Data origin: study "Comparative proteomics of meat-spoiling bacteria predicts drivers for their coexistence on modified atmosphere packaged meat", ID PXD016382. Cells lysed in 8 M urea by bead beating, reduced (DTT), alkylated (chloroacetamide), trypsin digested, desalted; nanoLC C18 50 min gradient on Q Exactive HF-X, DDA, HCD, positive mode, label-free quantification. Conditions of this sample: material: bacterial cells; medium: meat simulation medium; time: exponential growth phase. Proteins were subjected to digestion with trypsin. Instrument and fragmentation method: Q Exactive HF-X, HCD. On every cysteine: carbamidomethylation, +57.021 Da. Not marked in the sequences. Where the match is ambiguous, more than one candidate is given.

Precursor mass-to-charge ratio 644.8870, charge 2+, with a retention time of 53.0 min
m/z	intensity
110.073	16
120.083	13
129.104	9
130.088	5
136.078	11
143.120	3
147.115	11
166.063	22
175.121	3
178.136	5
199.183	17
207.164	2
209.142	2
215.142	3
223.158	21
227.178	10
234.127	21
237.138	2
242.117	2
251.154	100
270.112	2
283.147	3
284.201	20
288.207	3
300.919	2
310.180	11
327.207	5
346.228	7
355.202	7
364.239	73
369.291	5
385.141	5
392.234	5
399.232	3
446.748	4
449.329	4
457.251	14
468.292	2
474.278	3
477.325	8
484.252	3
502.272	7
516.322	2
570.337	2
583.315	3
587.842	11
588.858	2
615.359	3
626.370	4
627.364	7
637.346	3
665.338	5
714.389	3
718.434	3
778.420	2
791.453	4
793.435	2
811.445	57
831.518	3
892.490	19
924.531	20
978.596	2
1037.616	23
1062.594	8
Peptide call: LHLIPSGIFYK at M+1 90%
Modifications: none
Theoretical neutral mass: 1286.7387 Da
Explained intensity: 73%
Measured neutral mass: 1287.759 Da (M+1 peak)
Residues the ladder does not order: none
Assignments: 110.073: H immonium, 120.083: F immonium, 129.104: y_1-H2O+, 130.088: y_1-NH3+, 136.078: Y immonium, 147.115: y_1+, 199.183: int. LI-CO, 223.158: a_2+, 227.178: int. LI, 242.117: int. PSG, 251.154: b_2+, 310.180: y_2+, 346.228: b_3-H2O+, 355.202: int. IPSG, 364.239: b_3+, 449.329: a_4+, 457.251: y_3+, 477.325: b_4+, 502.272: int. PSGIF, 570.337: y_4+, 587.842: y_10++, 627.364: y_5+, 665.338: int. PSGIFY, 714.389: y_6+, 718.434: b_7+, 793.435: y_7-H2O+, 811.445: y_7+, 831.518: b_8+, 924.531: y_8+, 978.596: b_9+, 1037.616: y_9+